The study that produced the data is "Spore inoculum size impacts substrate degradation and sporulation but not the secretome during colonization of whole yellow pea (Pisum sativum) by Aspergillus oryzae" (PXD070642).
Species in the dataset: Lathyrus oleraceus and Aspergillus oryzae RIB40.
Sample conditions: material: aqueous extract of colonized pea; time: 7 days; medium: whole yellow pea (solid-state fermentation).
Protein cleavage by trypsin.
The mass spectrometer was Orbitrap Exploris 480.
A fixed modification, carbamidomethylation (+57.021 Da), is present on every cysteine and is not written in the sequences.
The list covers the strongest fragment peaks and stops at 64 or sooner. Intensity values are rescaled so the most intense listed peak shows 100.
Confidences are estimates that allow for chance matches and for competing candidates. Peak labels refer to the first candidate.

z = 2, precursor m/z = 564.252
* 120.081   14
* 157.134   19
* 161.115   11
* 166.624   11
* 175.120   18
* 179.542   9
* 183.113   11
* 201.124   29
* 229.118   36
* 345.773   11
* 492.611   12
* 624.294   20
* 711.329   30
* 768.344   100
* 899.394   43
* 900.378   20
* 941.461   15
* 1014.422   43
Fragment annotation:
- imm(F), 120.081
- y1, 175.120
- a2, 201.124
- b2, 229.118
- y5, 624.294
- y6, 711.329
- y7, 768.344
- y8, 899.394
- y9, 1014.422
Likeliest peptide: LDMGSCAFAR
Conf.: almost certain
PTMs: only the fixed ones
Elemental formula: C46H74N14O15S2
Calculated monoisotopic mass: 1126.4900 Da
Cleavages seen: 6 of 9
Source protein: DNA, SC011 (AO090011000472, Q2U0E3)
Neutral mass: 1126.489 Da